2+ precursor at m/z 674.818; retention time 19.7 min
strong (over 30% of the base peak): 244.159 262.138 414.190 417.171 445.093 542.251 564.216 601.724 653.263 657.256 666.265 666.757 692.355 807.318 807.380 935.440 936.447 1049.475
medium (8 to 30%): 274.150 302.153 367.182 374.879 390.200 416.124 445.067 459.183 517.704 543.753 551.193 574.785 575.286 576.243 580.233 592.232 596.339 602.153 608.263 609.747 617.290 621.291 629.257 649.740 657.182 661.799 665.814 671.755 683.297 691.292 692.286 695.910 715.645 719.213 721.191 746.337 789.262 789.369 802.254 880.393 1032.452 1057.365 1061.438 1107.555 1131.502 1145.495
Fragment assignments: 244.159 -> y2; 692.355 -> y6; 807.380 -> y7; 935.440 -> y8; 1049.475 -> y9; 574.785 -> y10(2+); 414.190 -> b4; 542.251 -> b5; 789.369 -> y7-H2O; 1032.452 -> y9-NH3; 1131.502 -> y10-NH3; 665.814 -> parent-H2O(2+); 575.286 -> y10(2+)+i
Candidates, best first: {"AEVNQDYGLDPK": "90%"}
Modifications: none; Chemical formula: C58H89N15O22; Matched intensity: 29%; Cleavages seen: 6 of 11; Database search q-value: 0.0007; Order taken from the database: A1-E2, Y7-D10, P11-K12

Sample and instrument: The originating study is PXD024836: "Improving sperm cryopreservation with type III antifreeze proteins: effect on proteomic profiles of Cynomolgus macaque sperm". Sample details: organism: Macaca fascicularis; material: sperm. Digest: trypsin. The mass spectrometer used for acquisition was timsTOF Pro.